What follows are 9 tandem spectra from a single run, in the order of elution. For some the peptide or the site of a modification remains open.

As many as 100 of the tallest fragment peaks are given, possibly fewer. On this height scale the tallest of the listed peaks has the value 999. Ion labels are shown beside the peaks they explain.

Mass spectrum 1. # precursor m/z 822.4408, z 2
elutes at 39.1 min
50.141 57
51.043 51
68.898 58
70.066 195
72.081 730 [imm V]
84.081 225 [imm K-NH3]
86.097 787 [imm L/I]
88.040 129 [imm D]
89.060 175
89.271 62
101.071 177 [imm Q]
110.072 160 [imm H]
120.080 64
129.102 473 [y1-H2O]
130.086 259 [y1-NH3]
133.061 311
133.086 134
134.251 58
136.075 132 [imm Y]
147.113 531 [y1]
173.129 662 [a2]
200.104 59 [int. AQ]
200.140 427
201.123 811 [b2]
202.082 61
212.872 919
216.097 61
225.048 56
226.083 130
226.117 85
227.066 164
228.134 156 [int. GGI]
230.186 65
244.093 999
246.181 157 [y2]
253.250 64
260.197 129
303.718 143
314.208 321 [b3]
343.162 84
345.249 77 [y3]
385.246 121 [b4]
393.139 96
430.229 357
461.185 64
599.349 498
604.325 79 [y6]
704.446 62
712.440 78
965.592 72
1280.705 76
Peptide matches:
- TVIAQGGIHYSGDVVK	fairly high

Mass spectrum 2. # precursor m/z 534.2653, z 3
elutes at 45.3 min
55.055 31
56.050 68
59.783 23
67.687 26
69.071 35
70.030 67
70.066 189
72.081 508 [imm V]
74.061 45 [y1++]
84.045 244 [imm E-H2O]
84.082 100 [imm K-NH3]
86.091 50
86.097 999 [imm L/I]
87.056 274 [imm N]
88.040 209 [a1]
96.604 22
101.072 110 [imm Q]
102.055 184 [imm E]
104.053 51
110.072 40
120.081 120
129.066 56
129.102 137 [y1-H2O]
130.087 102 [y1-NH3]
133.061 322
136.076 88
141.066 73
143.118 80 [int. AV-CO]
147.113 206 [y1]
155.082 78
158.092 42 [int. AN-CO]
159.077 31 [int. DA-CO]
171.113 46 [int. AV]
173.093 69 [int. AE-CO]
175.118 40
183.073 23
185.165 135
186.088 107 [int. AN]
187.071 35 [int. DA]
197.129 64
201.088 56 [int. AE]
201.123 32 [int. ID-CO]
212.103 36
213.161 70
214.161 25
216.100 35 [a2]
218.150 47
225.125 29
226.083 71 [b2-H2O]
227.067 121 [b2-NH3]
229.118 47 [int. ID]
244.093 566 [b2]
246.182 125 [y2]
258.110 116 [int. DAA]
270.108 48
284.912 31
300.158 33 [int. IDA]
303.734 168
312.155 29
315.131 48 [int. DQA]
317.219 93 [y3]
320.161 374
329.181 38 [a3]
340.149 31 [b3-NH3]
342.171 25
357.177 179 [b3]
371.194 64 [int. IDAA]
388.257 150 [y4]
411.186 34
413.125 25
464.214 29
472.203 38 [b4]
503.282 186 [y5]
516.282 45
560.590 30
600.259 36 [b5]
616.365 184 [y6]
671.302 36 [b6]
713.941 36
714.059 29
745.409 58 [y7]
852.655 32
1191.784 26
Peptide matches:
- DQIDQANAEIDAAVK	high
Source protein: Exopolysaccharide export protein/domain GumC/Wzc1 (GumC) (R53137_KAKDMLNK_00104, A0ABN9YNG7) | Protein's organism: Fructobacillus tropaeoli

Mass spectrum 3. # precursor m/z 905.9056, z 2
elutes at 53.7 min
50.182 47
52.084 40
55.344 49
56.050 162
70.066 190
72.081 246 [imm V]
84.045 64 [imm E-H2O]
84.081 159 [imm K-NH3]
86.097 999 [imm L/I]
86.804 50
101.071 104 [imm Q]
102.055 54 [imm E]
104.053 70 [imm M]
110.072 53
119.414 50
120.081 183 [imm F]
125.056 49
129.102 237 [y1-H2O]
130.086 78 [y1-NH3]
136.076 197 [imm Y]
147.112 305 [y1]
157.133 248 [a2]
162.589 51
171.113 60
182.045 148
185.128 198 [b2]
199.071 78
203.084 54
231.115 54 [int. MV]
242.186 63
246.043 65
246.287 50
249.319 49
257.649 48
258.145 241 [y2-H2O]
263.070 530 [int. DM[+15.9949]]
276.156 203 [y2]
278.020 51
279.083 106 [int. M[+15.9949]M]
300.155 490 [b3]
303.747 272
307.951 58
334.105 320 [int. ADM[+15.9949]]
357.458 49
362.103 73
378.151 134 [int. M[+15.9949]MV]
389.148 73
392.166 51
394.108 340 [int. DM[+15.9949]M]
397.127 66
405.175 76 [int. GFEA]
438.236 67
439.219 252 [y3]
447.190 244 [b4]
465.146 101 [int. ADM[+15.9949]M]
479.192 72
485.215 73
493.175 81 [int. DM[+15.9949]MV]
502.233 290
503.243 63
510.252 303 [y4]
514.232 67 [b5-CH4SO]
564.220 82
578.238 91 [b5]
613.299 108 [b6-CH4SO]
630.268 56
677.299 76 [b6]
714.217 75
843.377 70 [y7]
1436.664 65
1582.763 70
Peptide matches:
- LADM[+15.9949]MVQYGFEAYEK	fairly high
- LADMM[+15.9949]VQYGFEAYEK	very low
Source protein: D-alanine--D-alanine ligase (ddl, A0A3F3HAI6) | Protein's organism: Fructobacillus tropaeoli

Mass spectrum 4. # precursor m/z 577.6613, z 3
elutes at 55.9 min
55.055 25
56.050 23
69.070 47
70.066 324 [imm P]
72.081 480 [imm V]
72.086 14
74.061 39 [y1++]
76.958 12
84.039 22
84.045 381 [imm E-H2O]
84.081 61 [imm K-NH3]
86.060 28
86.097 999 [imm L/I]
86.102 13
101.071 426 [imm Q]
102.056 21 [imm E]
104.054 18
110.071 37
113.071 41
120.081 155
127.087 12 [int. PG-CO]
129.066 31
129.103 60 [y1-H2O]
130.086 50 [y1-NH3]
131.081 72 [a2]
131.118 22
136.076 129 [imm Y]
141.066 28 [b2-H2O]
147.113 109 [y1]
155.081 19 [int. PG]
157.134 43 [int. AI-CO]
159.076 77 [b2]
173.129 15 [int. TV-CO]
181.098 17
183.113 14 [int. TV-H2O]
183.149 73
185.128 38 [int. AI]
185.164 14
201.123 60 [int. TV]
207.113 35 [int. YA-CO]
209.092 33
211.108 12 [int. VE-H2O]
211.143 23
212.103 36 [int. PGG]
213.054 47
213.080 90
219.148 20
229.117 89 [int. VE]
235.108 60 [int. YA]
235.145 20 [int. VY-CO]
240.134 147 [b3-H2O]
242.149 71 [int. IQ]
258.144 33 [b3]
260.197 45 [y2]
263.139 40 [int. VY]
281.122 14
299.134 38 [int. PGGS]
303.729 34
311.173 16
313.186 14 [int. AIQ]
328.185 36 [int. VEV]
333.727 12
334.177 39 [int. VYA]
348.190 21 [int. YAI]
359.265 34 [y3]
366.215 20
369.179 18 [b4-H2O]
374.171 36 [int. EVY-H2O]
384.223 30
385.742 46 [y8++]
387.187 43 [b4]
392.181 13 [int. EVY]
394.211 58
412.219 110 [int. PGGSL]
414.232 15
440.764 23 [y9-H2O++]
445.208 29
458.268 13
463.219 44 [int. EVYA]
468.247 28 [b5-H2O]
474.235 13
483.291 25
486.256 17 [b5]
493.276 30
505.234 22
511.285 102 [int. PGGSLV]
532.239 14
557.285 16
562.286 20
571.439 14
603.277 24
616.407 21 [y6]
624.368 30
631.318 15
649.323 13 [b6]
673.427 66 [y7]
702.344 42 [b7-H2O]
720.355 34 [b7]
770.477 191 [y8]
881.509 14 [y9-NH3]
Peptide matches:
- GTVEVYAIQPGGSLVLK	high

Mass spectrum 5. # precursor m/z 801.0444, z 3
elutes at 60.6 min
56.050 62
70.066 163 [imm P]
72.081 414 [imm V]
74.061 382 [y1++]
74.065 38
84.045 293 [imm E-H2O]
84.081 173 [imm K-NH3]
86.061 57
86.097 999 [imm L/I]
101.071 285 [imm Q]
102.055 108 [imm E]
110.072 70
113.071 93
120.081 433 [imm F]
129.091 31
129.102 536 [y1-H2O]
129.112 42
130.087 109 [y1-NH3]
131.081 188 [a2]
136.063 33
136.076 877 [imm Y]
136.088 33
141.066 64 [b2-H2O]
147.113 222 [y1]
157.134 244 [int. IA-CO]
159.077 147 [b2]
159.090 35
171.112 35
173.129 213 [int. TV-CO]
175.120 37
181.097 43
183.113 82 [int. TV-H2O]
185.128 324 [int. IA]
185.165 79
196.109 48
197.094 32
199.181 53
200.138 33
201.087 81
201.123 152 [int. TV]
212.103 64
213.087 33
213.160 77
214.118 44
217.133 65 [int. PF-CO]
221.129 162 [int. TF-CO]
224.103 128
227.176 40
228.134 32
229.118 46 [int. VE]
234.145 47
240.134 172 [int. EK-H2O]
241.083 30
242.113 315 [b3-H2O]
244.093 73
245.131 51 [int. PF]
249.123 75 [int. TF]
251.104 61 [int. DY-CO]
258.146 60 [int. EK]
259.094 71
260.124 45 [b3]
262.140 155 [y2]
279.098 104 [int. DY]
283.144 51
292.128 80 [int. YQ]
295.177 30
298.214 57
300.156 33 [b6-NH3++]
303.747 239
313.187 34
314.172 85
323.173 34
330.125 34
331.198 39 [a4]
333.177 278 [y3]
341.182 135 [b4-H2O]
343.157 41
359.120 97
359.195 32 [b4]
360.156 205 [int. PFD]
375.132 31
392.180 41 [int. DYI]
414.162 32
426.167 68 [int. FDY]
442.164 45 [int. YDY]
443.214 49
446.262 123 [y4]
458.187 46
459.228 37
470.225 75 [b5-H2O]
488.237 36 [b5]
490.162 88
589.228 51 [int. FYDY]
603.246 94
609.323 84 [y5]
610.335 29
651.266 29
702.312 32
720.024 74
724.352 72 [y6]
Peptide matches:
- GTTVEKPFDYQTFYDYIADK	high

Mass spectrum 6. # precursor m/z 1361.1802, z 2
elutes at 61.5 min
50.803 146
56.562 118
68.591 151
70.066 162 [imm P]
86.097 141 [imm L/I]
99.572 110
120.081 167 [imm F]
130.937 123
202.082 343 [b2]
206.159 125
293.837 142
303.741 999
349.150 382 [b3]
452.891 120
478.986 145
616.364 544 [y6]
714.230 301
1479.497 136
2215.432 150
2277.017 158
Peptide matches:
- SNFANGDLSIDPTTITESELPSTAIK	low

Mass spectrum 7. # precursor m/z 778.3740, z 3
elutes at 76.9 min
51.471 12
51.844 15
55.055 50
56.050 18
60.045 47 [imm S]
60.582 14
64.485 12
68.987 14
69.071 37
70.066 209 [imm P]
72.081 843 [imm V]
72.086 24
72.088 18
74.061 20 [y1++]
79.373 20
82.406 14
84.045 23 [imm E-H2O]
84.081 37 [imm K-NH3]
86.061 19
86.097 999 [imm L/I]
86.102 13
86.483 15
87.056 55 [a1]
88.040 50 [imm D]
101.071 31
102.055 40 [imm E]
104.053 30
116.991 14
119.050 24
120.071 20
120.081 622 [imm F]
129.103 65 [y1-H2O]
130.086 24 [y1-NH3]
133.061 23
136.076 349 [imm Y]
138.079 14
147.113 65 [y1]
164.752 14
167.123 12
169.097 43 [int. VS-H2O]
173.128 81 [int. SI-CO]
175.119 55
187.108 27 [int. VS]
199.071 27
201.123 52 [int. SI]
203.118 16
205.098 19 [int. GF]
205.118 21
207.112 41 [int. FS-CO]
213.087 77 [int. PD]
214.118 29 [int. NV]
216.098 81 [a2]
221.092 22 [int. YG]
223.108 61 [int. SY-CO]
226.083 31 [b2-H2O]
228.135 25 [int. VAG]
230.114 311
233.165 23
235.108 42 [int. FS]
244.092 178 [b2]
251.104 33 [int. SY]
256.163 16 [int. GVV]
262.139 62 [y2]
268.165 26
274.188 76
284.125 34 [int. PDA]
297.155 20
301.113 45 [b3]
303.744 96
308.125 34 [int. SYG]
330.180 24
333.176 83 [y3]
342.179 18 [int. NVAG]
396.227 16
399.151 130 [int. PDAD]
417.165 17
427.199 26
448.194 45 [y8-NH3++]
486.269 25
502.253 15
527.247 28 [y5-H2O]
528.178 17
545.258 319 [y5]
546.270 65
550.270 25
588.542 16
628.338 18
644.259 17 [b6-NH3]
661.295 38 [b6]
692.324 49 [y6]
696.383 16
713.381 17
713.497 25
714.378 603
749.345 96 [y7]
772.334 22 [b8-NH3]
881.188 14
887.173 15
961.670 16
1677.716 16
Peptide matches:
- NEGFNVAGVVSIFSYGFPDADK	fairly high
Source protein: Orotate phosphoribosyltransferase (pyrE, A0A3F3H3H5) | Protein's organism: Fructobacillus tropaeoli

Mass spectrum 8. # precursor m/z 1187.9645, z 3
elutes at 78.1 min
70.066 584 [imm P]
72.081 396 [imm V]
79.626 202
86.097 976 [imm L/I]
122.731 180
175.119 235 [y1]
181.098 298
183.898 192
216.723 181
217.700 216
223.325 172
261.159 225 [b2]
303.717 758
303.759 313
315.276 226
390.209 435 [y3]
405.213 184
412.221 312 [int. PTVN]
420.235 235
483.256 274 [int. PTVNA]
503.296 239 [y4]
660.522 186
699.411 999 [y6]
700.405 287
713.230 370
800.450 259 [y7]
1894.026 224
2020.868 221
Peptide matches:
- LFTGLDESLTELELPTVNANQYVTLTPVLSQR	low

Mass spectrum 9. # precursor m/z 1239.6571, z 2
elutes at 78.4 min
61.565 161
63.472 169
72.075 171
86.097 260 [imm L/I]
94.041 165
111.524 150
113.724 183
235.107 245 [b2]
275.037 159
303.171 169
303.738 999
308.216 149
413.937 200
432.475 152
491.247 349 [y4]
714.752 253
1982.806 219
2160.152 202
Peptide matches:
- YAVEGLQALSESVDSLIVITNEK	low

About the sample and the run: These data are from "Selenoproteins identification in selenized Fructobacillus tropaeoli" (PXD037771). The origin of the sample is Fructobacillus tropaeoli. Experimental condition: strain: CRL 2034; material: cell-free extract; medium: MRSf; time: 24 h growth; extract: size-exclusion chromatography selenium peak fraction, trypsin digest. Proteins were proteolysed with trypsin. The measurements used Q Exactive HF as the mass spectrometer and HCD for fragmentation.